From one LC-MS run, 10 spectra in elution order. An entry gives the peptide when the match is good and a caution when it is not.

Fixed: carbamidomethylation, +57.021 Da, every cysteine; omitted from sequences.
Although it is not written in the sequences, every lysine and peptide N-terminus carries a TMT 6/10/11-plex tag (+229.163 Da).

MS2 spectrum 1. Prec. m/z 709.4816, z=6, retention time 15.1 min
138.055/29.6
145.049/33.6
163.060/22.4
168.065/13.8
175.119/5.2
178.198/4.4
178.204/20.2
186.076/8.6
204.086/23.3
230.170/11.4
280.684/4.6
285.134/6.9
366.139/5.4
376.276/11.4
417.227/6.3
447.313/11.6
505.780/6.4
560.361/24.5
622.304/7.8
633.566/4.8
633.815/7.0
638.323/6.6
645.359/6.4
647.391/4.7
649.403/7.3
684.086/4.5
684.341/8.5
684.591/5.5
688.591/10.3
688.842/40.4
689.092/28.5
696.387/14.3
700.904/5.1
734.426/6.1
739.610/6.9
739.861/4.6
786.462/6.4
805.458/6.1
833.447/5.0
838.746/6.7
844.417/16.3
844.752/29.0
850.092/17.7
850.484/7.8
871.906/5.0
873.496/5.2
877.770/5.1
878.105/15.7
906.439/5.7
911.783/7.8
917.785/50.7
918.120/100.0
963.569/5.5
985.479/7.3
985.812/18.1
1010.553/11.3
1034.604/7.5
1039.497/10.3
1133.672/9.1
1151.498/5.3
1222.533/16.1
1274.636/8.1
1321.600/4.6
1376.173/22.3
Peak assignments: [(175.119, "y1"), (649.403, "y5"), (786.462, "y6"), (873.496, "y7"), (1010.553, "y8"), (505.780, "y8²⁺"), (696.387, "b4"), (833.447, "b5"), (417.227, "b5²⁺"), (1039.497, "y17-NH3²⁺"), (138.055, "oxonium HexNAc fragment"), (168.065, "oxonium HexNAc-2H2O"), (186.076, "oxonium HexNAc-H2O"), (204.086, "oxonium HexNAc"), (366.139, "oxonium HexHexNAc"), (688.591, "Y1⁴⁺"), (850.092, "Y0³⁺"), (917.785, "Y1³⁺"), (985.479, "Y2³⁺"), (1274.636, "Y0²⁺"), (1376.173, "Y1²⁺"), (230.170, "whole tag"), (688.842, "Y1⁴⁺ isotope"), (689.092, "Y1⁴⁺ 2nd isotope"), (918.120, "Y1³⁺ isotope"), (985.812, "Y2³⁺ isotope")]
Potential peptides:
1) HSIEHFNN(+1702.58)NTDHSHLFTLR via the M+1 peak - fairly high
Explained intensity: 56%
Bond coverage: 7 of 18
Taxon: Mus musculus

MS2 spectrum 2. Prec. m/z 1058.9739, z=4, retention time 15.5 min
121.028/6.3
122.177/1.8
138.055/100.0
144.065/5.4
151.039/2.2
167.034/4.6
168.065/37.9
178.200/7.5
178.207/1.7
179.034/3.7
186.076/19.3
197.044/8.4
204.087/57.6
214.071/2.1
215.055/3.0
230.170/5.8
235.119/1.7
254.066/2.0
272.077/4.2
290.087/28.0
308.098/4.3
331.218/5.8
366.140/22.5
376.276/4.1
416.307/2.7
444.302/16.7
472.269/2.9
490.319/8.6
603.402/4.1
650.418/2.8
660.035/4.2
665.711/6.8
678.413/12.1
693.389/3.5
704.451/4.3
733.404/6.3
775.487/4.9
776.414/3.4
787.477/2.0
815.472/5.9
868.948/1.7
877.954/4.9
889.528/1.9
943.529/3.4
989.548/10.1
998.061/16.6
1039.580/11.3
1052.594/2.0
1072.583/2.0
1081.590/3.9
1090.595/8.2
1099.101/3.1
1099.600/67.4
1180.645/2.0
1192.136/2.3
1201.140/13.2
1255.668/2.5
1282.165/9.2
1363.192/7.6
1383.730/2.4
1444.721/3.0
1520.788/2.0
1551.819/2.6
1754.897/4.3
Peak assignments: [(376.276, "y1"), (490.319, "y2"), (603.402, "y3"), (704.451, "y4"), (775.487, "y5"), (889.528, "y6"), (1052.594, "y7"), (1180.645, "y8"), (1551.819, "y11"), (776.414, "y11²⁺"), (331.218, "b1"), (444.302, "b2"), (678.413, "b4"), (815.472, "b5"), (943.529, "b6"), (472.269, "b6²⁺"), (416.307, "a2"), (650.418, "a4"), (787.477, "a5"), (138.055, "oxonium HexNAc fragment"), (144.065, "oxonium HexNAc fragment"), (168.065, "oxonium HexNAc-2H2O"), (186.076, "oxonium HexNAc-H2O"), (204.087, "oxonium HexNAc"), (290.087, "oxonium NeuGc-H2O"), (308.098, "oxonium NeuGc"), (366.140, "oxonium HexHexNAc"), (665.711, "Y0³⁺"), (733.404, "Y1³⁺"), (998.061, "Y0²⁺"), (1099.600, "Y1²⁺"), (1201.140, "Y2²⁺"), (1282.165, "Y3²⁺"), (1363.192, "Y4²⁺"), (235.119, "internal PH"), (230.170, "whole tag")]
Potential peptides:
1) TIPHHQYN(+2236.76)ATINK via the M+1 peak - fairly high
Explained intensity: 81%
Bond coverage: 11 of 12
Taxon: Mus musculus

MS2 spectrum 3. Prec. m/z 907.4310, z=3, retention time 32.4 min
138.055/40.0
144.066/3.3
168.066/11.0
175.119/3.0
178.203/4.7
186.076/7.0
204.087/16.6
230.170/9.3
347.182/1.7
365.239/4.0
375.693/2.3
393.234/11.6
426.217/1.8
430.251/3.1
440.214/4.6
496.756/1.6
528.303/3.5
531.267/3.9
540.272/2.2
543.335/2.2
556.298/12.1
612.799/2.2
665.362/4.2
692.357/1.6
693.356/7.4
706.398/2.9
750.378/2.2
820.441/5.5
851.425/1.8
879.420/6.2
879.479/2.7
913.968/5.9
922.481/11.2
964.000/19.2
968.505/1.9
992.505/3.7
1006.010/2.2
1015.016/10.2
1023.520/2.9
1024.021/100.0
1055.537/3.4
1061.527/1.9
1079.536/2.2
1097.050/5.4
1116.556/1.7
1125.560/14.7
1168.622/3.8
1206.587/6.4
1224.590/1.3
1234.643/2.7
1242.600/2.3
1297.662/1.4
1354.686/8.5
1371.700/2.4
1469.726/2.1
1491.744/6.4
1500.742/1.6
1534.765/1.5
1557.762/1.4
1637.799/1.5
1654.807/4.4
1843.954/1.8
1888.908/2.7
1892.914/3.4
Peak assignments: [(175.119, "y1"), (393.234, "b1"), (556.298, "b2"), (693.356, "b3"), (347.182, "b3²⁺"), (750.378, "b4"), (375.693, "b4²⁺"), (879.420, "b5"), (440.214, "b5²⁺"), (992.505, "b6"), (496.756, "b6²⁺"), (1079.536, "b7"), (540.272, "b7²⁺"), (1242.600, "b8"), (1469.726, "b10"), (1061.527, "b7-H2O"), (531.267, "b7-H2O²⁺"), (1224.590, "b8-H2O"), (612.799, "b8-H2O²⁺"), (365.239, "a1"), (528.303, "a2"), (665.362, "a3"), (851.425, "a5"), (138.055, "oxonium HexNAc fragment"), (144.066, "oxonium HexNAc fragment"), (168.066, "oxonium HexNAc-2H2O"), (186.076, "oxonium HexNAc-H2O"), (204.087, "oxonium HexNAc"), (922.481, "Y0²⁺"), (1024.021, "Y1²⁺"), (1097.050, "Y1+Fuc²⁺"), (1125.560, "Y2²⁺"), (1206.587, "Y3²⁺"), (1843.954, "Y0"), (230.170, "whole tag")]
Potential peptides:
1) YYHGELSYLN(+876.32)VTR - fairly high
Explained intensity: 73%
Bond coverage: 10 of 12

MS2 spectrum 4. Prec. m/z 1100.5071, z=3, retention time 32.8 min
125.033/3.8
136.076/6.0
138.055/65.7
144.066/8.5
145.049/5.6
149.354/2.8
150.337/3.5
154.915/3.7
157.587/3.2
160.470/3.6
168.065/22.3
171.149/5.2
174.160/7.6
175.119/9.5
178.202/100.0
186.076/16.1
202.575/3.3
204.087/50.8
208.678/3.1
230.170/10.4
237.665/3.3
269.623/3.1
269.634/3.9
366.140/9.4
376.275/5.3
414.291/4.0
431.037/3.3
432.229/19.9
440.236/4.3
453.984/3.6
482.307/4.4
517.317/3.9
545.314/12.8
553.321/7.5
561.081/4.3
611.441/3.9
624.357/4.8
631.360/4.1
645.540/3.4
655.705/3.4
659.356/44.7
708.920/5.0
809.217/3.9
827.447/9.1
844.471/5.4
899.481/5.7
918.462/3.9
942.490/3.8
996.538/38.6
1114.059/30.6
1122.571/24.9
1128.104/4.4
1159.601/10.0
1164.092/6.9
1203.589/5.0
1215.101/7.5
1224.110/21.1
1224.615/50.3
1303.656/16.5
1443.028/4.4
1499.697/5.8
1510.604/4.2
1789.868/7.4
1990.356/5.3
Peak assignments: [(175.119, "y1"), (440.236, "y3"), (553.321, "y4"), (624.357, "y5"), (899.481, "y7"), (996.538, "y8"), (1159.601, "y9"), (1303.656, "y11"), (432.229, "b2"), (545.314, "b3"), (659.356, "b4"), (827.447, "b6"), (517.317, "a3"), (631.360, "a4"), (138.055, "oxonium HexNAc fragment"), (144.066, "oxonium HexNAc fragment"), (168.065, "oxonium HexNAc-2H2O"), (186.076, "oxonium HexNAc-H2O"), (204.087, "oxonium HexNAc"), (366.140, "oxonium HexHexNAc"), (1122.571, "Y0²⁺"), (1224.110, "Y1²⁺"), (136.076, "immonium Y"), (230.170, "whole tag"), (1224.615, "Y1²⁺ isotope")]
Potential peptides:
1) SDLNPAN(+1054.37)GSYPFQALHQR via the M+1 peak - fairly high
Explained intensity: 62%
Bond coverage: 12 of 17
Taxon: Mus musculus

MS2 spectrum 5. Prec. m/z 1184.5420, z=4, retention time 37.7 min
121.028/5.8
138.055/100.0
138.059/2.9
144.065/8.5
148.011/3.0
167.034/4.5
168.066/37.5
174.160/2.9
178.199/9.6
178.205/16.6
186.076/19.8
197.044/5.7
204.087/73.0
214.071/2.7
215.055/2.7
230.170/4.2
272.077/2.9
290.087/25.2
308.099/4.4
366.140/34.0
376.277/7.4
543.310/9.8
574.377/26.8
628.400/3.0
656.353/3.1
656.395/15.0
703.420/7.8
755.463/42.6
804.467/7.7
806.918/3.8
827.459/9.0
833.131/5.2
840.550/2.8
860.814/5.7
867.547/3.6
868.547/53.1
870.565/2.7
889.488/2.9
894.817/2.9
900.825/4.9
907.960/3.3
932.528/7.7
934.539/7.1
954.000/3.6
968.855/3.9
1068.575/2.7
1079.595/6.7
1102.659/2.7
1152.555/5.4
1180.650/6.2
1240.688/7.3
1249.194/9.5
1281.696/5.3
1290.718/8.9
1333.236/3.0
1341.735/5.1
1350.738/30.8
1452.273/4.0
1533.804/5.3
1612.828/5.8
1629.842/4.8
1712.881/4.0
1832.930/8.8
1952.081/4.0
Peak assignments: [(376.277, "y1"), (574.377, "y3"), (703.420, "y4"), (804.467, "y5"), (932.528, "y6"), (1079.595, "y7"), (1180.650, "y8"), (1281.696, "y9"), (1629.842, "y12"), (543.310, "b3"), (656.395, "b4"), (755.463, "b5"), (868.547, "b6"), (1102.659, "b8"), (1612.828, "y12-NH3"), (806.918, "y12-NH3²⁺"), (954.000, "b15-NH3²⁺"), (628.400, "a4"), (840.550, "a6"), (138.055, "oxonium HexNAc fragment"), (144.065, "oxonium HexNAc fragment"), (168.066, "oxonium HexNAc-2H2O"), (186.076, "oxonium HexNAc-H2O"), (204.087, "oxonium HexNAc"), (290.087, "oxonium NeuGc-H2O"), (308.099, "oxonium NeuGc"), (366.140, "oxonium HexHexNAc"), (833.131, "Y0³⁺"), (900.825, "Y1³⁺"), (1249.194, "Y0²⁺"), (1350.738, "Y1²⁺"), (1452.273, "Y2²⁺"), (230.170, "whole tag")]
Potential peptides:
1) ANQIVIPHN(+2236.76)TTFQTEPTK via the M+1 peak - fairly high
Explained intensity: 79%
Bond coverage: 13 of 17
Taxon: Mus musculus

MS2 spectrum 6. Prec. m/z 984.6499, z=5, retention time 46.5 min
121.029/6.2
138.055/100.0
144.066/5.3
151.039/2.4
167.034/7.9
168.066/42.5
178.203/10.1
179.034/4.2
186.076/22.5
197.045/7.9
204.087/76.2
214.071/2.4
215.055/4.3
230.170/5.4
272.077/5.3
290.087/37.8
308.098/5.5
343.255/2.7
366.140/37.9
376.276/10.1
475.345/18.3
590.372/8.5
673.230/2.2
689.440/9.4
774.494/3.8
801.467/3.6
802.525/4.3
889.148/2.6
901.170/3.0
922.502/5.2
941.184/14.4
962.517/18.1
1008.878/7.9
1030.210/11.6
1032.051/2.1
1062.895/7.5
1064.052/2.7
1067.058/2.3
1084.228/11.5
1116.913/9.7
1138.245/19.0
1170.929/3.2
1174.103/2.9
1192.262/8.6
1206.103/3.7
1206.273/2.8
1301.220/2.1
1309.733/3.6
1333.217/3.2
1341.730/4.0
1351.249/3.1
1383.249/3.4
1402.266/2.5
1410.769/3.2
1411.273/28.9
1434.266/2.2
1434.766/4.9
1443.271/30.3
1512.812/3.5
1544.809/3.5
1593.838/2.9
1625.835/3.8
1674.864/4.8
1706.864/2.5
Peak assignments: [(376.276, "y1"), (475.345, "y2"), (590.372, "y3"), (689.440, "y4"), (802.525, "y5"), (1064.052, "y17²⁺"), (343.255, "b1"), (1032.051, "y17-CH4SO²⁺"), (138.055, "oxonium HexNAc fragment"), (144.066, "oxonium HexNAc fragment"), (168.066, "oxonium HexNAc-2H2O"), (186.076, "oxonium HexNAc-H2O"), (204.087, "oxonium HexNAc"), (290.087, "oxonium NeuGc-H2O"), (308.098, "oxonium NeuGc"), (366.140, "oxonium HexHexNAc"), (962.517, "Y1³⁺"), (1030.210, "Y2³⁺"), (1084.228, "Y3³⁺"), (1138.245, "Y4³⁺"), (1192.262, "Y5³⁺"), (1341.730, "Y0²⁺"), (1443.271, "Y1²⁺"), (1544.809, "Y2²⁺"), (1625.835, "Y3²⁺"), (1706.864, "Y4²⁺"), (230.170, "whole tag")]
Potential peptides:
1) IN(+2236.76)VSYTGERPSSNM(+15.99)VIVDVK - fairly high
Explained intensity: 72%
Bond coverage: 7 of 19
Taxon: Mus musculus

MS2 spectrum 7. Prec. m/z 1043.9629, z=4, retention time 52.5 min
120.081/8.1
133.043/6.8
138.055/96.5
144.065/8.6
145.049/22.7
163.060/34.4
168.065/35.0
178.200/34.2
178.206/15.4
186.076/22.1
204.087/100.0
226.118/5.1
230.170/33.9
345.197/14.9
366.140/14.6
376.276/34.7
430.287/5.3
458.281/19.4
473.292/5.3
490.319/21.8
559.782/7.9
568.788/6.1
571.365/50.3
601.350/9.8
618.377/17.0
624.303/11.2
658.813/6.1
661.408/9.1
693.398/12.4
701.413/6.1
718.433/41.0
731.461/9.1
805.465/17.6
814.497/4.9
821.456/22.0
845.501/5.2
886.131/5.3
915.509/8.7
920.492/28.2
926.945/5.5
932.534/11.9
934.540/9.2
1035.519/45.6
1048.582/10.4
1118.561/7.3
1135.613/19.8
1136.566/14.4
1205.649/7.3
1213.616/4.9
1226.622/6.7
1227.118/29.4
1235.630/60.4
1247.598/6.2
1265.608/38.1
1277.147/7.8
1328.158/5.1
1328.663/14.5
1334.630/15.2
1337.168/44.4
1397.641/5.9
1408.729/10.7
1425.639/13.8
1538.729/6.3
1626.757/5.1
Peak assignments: [(376.276, "y1"), (490.319, "y2"), (618.377, "y3"), (731.461, "y4"), (845.501, "y5"), (932.534, "y6"), (1205.649, "y8"), (345.197, "b1"), (458.281, "b2"), (571.365, "b3"), (718.433, "b4"), (805.465, "b5"), (920.492, "b6"), (1035.519, "b7"), (1136.566, "b8"), (1265.608, "b9"), (1425.639, "b10"), (1538.729, "b11"), (473.292, "y2-NH3"), (601.350, "y3-NH3"), (915.509, "y6-NH3"), (1118.561, "b8-H2O"), (1247.598, "b9-H2O"), (430.287, "a2"), (1397.641, "a10"), (138.055, "oxonium HexNAc fragment"), (144.065, "oxonium HexNAc fragment"), (168.065, "oxonium HexNAc-2H2O"), (186.076, "oxonium HexNAc-H2O"), (204.087, "oxonium HexNAc"), (366.140, "oxonium HexHexNAc"), (1235.630, "Y0²⁺"), (1337.168, "Y1²⁺"), (120.081, "immonium F"), (133.043, "immonium C(cam)"), (230.170, "whole tag")]
Potential peptides:
1) DLLFSDDTECLSNLQN(+1702.58)K - fairly high
Explained intensity: 72%
Bond coverage: 16 of 16
Taxon: Mus musculus

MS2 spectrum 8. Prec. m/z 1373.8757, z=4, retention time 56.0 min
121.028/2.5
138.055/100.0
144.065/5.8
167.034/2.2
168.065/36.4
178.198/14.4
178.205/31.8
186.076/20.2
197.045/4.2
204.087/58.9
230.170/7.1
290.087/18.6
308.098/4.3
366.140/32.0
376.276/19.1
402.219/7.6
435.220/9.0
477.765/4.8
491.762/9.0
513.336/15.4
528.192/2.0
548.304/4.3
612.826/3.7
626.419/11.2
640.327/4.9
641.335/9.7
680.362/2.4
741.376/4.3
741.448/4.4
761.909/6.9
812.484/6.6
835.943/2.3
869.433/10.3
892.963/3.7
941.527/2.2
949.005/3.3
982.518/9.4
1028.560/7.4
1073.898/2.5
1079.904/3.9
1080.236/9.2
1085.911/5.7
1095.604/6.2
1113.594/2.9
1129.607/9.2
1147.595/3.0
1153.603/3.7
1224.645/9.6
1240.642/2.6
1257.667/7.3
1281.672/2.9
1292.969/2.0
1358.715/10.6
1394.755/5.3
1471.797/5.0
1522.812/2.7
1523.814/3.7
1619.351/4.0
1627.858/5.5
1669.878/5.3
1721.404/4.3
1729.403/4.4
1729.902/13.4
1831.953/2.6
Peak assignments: [(376.276, "y1"), (513.336, "y2"), (626.419, "y3"), (741.448, "y4"), (812.484, "y5"), (941.527, "y6"), (1028.560, "y7"), (1129.607, "y8"), (1257.667, "y9"), (1358.715, "y10"), (1471.797, "y11"), (402.219, "b2"), (640.327, "b4"), (741.376, "b5"), (869.433, "b6"), (435.220, "b6²⁺"), (982.518, "b7"), (491.762, "b7²⁺"), (1095.604, "b8"), (548.304, "b8²⁺"), (1224.645, "b9"), (612.826, "b9²⁺"), (1281.672, "b10"), (641.335, "b10²⁺"), (1394.755, "b11"), (1522.812, "b12"), (761.909, "b12²⁺"), (1669.878, "b13"), (949.005, "b15²⁺"), (1240.642, "y9-NH3"), (138.055, "oxonium HexNAc fragment"), (144.065, "oxonium HexNAc fragment"), (168.065, "oxonium HexNAc-2H2O"), (186.076, "oxonium HexNAc-H2O"), (204.087, "oxonium HexNAc"), (290.087, "oxonium NeuGc-H2O"), (308.098, "oxonium NeuGc"), (366.140, "oxonium HexHexNAc"), (528.192, "oxonium Hex2HexNAc"), (1627.858, "Y0²⁺"), (1729.403, "Y1²⁺"), (230.170, "whole tag"), (1523.814, "b12 isotope"), (1729.902, "Y1²⁺ isotope")]
Potential peptides:
1) GDTHTQILEGLQFN(+2236.76)LTQTSEADIHK via the M+1 peak - fairly high
Explained intensity: 82%
Bond coverage: 22 of 24

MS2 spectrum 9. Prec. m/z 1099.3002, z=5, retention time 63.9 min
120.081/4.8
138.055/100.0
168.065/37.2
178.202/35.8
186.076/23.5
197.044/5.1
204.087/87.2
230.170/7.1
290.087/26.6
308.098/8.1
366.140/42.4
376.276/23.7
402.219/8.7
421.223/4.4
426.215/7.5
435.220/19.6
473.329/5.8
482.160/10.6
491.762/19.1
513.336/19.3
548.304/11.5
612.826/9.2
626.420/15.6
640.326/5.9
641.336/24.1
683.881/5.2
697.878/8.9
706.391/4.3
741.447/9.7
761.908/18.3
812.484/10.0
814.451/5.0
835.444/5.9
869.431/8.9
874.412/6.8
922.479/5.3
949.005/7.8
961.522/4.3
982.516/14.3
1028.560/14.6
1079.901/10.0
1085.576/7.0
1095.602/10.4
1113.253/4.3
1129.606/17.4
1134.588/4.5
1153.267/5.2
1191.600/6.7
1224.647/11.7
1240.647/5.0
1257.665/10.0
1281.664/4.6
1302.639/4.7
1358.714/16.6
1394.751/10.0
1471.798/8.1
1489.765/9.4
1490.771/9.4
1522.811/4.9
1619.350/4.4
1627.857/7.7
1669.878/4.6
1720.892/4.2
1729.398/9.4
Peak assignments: [(376.276, "y1"), (513.336, "y2"), (626.420, "y3"), (741.447, "y4"), (812.484, "y5"), (1028.560, "y7"), (1129.606, "y8"), (1257.665, "y9"), (1358.714, "y10"), (1471.798, "y11"), (402.219, "b2"), (640.326, "b4"), (869.431, "b6"), (435.220, "b6²⁺"), (982.516, "b7"), (491.762, "b7²⁺"), (1095.602, "b8"), (548.304, "b8²⁺"), (1224.647, "b9"), (612.826, "b9²⁺"), (1281.664, "b10"), (641.336, "b10²⁺"), (1394.751, "b11"), (697.878, "b11²⁺"), (1522.811, "b12"), (761.908, "b12²⁺"), (1669.878, "b13"), (835.444, "b13²⁺"), (949.005, "b15²⁺"), (1240.647, "y9-NH3"), (922.479, "y14-NH3²⁺"), (426.215, "b6-H2O²⁺"), (138.055, "oxonium HexNAc fragment"), (168.065, "oxonium HexNAc-2H2O"), (186.076, "oxonium HexNAc-H2O"), (204.087, "oxonium HexNAc"), (290.087, "oxonium NeuGc-H2O"), (308.098, "oxonium NeuGc"), (366.140, "oxonium HexHexNAc"), (1085.576, "Y0³⁺"), (1153.267, "Y1³⁺"), (1627.857, "Y0²⁺"), (1729.398, "Y1²⁺"), (120.081, "immonium F"), (230.170, "whole tag")]
Potential peptides:
1) GDTHTQILEGLQFN(+2236.76)LTQTSEADIHK via the M+1 peak - fairly high
Explained intensity: 84%
Bond coverage: 20 of 24

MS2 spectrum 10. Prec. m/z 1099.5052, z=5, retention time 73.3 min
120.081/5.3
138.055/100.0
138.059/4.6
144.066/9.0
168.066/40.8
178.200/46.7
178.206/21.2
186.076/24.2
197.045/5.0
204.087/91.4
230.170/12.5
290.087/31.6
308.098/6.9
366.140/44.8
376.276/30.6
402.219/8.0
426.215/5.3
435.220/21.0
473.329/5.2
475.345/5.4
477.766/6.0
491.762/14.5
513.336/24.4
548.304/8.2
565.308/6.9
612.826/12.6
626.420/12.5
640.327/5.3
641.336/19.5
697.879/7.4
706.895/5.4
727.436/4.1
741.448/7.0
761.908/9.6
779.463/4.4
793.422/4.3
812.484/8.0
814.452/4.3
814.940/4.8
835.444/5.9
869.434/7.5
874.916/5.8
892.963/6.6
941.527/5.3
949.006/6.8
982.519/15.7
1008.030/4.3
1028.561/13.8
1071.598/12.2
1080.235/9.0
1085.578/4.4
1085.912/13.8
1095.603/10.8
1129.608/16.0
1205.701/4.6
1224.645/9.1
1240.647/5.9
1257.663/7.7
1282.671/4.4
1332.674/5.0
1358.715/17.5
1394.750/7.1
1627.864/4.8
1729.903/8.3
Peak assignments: -
Potential peptides: not identified

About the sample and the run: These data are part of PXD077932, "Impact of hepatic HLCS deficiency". The sample was obtained from Mus musculus. Sample details: run type: fraction series; material: liver; genotype: Hlcs floxed; time: 24 h fasted; tmt mix: eGFP-injected control and iCre-injected Hlcs liver knockout; fraction: 1. The proteins underwent trypsin digestion. The mass spectrometer used was Orbitrap Fusion Lumos, with HCD as the fragmentation method.